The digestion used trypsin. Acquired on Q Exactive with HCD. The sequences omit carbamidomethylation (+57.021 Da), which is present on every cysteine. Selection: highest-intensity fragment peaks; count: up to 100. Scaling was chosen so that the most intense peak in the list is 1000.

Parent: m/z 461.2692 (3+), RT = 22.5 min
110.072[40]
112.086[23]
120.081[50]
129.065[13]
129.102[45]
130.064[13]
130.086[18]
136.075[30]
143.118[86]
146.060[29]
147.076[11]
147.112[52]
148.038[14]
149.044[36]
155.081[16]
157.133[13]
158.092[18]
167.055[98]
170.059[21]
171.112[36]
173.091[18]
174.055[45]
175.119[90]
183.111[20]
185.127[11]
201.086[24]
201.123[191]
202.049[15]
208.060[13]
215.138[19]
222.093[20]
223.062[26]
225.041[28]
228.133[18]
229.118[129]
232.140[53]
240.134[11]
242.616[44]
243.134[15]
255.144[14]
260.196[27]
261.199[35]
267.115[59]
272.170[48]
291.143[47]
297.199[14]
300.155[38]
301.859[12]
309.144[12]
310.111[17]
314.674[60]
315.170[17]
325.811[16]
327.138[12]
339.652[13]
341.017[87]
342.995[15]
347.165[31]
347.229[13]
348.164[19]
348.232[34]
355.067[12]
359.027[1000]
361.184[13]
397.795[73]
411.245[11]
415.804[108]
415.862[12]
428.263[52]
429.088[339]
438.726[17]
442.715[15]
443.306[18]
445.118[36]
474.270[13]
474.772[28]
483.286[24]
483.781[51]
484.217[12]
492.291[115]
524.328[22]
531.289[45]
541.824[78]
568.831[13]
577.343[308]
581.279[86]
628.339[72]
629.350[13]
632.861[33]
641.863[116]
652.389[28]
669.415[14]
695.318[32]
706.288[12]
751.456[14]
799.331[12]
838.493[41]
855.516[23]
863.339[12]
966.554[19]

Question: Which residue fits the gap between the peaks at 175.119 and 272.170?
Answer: The gap equals 97.051 and corresponds to proline (P), which has a residue mass of 97.053.

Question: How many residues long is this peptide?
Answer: It contains 12 residues.

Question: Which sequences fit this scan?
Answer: VEAVQSVQLRPR
Posterior probability: 0.99

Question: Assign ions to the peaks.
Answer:
175.119	y1
272.170	y2
669.415	y5
855.516	y7
428.263	y7^2
492.291	y8^2
541.824	y9^2
577.343	y10^2
641.863	y11^2
229.118	b2
300.155	b3
158.092	y1-NH3
255.144	y2-NH3
411.245	y3-NH3
524.328	y4-NH3
652.389	y5-NH3
751.456	y6-NH3
838.493	y7-NH3
966.554	y8-NH3
483.286	y8-H2O^2
483.781	y8-NH3^2
568.831	y10-NH3^2
632.861	y11-H2O^2
201.123	a2
112.086	imm(R-NH3)

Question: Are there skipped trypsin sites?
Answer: No site was missed.

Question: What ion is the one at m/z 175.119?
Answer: The ion y1 gives the peak at m/z 175.119; it corresponds to the last residue (R), charge 1+.